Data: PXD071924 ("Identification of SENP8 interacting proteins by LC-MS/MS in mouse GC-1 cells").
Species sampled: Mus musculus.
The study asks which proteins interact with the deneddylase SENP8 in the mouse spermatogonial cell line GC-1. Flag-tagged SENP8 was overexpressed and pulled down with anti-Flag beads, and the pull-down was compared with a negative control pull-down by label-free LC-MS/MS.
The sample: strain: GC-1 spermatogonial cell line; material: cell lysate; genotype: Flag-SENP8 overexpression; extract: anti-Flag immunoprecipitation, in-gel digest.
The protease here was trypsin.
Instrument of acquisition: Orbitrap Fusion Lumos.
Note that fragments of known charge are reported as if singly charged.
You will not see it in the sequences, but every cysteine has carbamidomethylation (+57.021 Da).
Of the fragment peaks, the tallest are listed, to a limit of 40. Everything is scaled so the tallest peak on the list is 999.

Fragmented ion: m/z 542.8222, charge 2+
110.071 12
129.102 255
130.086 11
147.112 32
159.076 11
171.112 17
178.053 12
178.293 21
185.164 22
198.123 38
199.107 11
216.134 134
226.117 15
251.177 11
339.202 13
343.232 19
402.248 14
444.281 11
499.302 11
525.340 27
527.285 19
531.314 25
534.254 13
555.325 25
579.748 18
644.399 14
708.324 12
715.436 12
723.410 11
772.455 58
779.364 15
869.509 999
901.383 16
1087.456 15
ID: SKPGAISTPVK [near certain, 99%]
Theoretical neutral mass: 1083.6288 Da
Error: +1.0 ppm
From protein: Tight junction protein 1 (Tjp1, P39447)
Protein positions: 347-357
Protein's organism: Mus musculus
Measured neutral mass: 1083.630 Da
What each peak is: 147.112 y1, 343.232 y3, 444.281 y4, 531.314 y5, 644.399 y6, 715.436 y7, 772.455 y8, 869.509 y9, 499.302 y10²⁺, 216.134 b2, 129.102 y1-H2O, 130.086 y1-NH3, 198.123 b2-H2O, 199.107 b2-NH3, 226.117 internal PGA, 339.202 internal PGAI, 527.285 internal PGAIST